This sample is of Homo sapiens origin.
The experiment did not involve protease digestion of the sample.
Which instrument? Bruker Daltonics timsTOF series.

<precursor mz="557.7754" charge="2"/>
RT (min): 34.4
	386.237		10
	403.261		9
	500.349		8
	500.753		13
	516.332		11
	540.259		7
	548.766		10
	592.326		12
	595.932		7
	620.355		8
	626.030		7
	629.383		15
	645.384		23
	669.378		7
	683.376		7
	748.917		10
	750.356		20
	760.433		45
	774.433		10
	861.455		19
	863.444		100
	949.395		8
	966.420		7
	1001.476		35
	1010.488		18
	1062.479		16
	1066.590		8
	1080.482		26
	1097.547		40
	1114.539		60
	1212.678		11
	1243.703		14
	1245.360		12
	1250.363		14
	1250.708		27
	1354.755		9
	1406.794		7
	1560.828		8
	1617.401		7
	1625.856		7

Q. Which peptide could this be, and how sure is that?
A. {"NHCMEVIRL": "secure, 99%"}

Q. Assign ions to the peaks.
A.
* 500.35 = y4
* 629.38 = y5
* 760.43 = y6
* 863.44 = y7
* 500.75 = y8++
* 966.42 = b8-NH3
* 548.77 = precursor-H2O++
* 1114.54 = precursor

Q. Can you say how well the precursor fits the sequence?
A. Theory gives m/z 557.7784; the error is then -5.4 ppm.

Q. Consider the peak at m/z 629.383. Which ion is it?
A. m/z 629.383 is identified as y5, representing the last 5 residues (EVIRL), charge 1+.